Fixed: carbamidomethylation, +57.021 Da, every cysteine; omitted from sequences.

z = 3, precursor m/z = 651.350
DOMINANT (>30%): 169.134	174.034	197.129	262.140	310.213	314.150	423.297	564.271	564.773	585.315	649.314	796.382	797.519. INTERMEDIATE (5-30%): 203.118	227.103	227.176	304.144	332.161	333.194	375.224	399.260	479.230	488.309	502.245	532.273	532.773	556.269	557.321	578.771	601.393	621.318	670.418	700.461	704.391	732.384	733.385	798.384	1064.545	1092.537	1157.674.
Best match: RM(+15.99)PTFFE(-18.01)TFPVLLLDK
Conf.: moderate
Also possible: RM(+15.99)PTFFET(-18.01)FPVLLLDK (very low)
Protein: Photosystem II CP47 reaction center protein (psbB, P37255)
Location: 358-373
Fragment assignments for the leading candidate: 262.140 -> y2, 375.224 -> y3, 488.309 -> y4, 601.393 -> y5, 700.461 -> y6, 797.519 -> y7, 399.260 -> y7^2+, 304.144 -> b2, 502.245 -> b4, 649.314 -> b5, 796.382 -> b6, 585.315 -> b5-CH4SO, 732.384 -> b6-CH4SO, 621.318 -> a5, 310.213 -> PVL internal, 423.297 -> PVLL internal

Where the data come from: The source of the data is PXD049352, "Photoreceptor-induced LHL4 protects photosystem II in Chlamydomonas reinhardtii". Material from Chlamydomonas reinhardtii was analysed. The protein sample was treated with trypsin for digestion. The instrument in this experiment was Orbitrap Exploris 480.